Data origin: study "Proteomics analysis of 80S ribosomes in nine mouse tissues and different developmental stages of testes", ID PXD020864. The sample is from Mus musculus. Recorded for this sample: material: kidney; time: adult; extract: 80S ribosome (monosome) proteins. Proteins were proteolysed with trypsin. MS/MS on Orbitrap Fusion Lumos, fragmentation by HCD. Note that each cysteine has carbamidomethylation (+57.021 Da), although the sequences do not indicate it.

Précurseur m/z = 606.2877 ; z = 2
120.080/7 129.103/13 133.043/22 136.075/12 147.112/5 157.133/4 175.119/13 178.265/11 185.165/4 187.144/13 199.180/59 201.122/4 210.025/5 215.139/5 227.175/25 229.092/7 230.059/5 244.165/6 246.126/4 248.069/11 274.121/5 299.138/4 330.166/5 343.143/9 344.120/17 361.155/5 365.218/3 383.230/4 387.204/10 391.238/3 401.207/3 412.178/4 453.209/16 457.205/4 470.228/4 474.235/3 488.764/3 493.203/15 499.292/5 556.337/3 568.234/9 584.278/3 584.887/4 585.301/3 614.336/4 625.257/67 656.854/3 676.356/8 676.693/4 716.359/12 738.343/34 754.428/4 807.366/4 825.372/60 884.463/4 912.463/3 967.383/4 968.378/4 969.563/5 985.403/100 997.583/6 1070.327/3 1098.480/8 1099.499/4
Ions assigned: 175.119 is y1; 453.209 is y3; 568.234 is y4; 625.257 is y5; 738.343 is y6; 825.372 is y7; 985.403 is y8; 493.203 is y8^2+; 1098.480 is y9; 227.175 is b2; 387.204 is b3; 474.235 is b4; 807.366 is y7-H2O; 967.383 is y8-H2O; 968.378 is y8-NH3; 199.180 is a2; 201.122 is internal SI; 230.059 is internal CS-H2O; 246.126 is internal LC-CO; 248.069 is internal CS; 274.121 is internal LC; 343.143 is internal LCS-H2O; 361.155 is internal LCS; 133.043 is immonium C(cam); 136.075 is immonium Y
ID: LLCSIGDYDR
Match confidence: confident
Lower-ranked matches: none
Modifications: only the fixed ones | Chemical formula: C51H82N14O18S | Calculated mass: 1210.5652 Da | Explained intensity: 70% | Cleavages seen: 8 of 9 | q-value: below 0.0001 | Precursor neutral mass: 1210.561 Da | Residues whose order the peaks leave open: Y8-D9